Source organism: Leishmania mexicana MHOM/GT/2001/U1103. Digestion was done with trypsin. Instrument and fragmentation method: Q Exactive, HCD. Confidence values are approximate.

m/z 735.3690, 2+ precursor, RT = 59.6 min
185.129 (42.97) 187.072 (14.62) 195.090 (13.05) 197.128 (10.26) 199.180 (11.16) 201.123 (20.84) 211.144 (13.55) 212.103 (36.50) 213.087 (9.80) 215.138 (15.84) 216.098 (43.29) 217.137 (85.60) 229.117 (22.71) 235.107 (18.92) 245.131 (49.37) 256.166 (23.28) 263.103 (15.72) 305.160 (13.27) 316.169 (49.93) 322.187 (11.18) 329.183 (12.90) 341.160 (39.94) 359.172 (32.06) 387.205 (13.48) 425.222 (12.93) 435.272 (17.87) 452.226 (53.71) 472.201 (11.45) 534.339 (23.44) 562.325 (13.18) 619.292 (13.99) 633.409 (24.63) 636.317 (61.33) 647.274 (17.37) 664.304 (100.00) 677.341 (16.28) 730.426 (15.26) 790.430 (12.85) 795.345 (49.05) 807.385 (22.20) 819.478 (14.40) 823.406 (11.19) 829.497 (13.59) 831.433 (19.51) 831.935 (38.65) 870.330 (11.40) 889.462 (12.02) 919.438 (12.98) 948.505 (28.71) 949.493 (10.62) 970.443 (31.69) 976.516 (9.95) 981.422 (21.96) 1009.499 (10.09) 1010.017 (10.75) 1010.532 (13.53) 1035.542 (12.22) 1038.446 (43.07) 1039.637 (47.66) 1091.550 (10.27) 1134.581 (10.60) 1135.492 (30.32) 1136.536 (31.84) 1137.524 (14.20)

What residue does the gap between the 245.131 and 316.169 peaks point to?
The match is alanine (A): gap 71.038, residue mass 71.037.

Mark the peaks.
217.137  a2
245.131  b2
256.166  internal LAA
316.169  b3
359.172  internal PNF
387.205  b4
425.222  y3
619.292  y5-NH3
636.317  y5
807.385  y7
970.443  y8

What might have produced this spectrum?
{"MLAALYGNPNFMK": 0.99}
Looks chimeric with: ADFPGWMPDYNR (2+), giving b2 187.072, y3 452.226, y5 664.304, y6 795.345, y7 981.422, y8 1038.446, y9 1135.492